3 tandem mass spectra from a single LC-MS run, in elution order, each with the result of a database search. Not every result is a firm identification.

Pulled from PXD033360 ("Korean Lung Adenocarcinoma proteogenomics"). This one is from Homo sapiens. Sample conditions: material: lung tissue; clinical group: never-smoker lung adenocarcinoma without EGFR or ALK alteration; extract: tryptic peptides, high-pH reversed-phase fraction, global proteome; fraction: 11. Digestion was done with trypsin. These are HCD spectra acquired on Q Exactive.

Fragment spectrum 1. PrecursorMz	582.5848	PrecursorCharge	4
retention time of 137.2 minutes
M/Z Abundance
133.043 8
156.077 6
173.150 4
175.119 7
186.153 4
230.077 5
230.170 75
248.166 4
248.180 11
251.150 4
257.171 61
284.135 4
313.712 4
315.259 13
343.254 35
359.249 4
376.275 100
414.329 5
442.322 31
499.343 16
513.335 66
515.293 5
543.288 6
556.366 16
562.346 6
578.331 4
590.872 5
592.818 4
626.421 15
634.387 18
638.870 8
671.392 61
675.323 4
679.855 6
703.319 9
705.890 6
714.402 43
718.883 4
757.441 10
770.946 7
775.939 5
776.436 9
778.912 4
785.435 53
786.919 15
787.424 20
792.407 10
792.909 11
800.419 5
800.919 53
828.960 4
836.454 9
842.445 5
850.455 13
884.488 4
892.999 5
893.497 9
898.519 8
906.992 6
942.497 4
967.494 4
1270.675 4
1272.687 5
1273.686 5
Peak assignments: [(376.275, "y1 +K(+229.16)"), (513.335, "y2 +H"), (257.171, "y2++"), (626.421, "y3 +I"), (313.712, "y3++"), (898.519, "y6 +QGS"), (1273.686, "y10"), (792.909, "y13++ +HSS"), (359.249, "y1-NH3"), (562.346, "b6-H2O++"), (842.445, "b12-H2O++"), (578.331, "parent-NH3++++"), (230.170, "tag ion")]
What it could be: {"(+229.16)-RK(+229.16)HSSSSNSQGSIHK(+229.16)": 0.60}

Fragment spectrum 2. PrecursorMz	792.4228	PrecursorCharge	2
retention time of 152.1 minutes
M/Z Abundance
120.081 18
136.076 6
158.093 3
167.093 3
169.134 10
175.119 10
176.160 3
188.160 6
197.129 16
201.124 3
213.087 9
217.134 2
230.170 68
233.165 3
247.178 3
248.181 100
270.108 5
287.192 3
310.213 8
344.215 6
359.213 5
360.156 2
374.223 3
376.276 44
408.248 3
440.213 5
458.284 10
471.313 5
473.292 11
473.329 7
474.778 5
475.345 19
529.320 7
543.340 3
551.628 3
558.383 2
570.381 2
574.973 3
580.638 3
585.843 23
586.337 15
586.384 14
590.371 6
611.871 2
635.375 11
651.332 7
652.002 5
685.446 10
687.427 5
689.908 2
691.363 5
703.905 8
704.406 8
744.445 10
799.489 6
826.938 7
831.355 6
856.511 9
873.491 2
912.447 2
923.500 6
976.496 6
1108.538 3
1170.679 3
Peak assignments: nothing assigned
What it could be: not identified

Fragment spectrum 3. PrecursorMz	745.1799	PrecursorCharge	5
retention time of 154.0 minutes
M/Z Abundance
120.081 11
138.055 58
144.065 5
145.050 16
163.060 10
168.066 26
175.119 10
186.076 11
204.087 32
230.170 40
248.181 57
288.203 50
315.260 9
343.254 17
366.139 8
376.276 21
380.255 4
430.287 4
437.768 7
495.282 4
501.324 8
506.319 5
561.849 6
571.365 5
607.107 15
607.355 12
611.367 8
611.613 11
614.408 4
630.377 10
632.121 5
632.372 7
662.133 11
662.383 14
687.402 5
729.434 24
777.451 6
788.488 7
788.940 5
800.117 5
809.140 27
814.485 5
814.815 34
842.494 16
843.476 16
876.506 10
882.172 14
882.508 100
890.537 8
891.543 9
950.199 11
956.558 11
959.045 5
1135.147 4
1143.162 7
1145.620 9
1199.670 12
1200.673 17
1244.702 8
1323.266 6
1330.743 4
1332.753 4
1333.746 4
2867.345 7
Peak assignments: nothing assigned
What it could be: unknown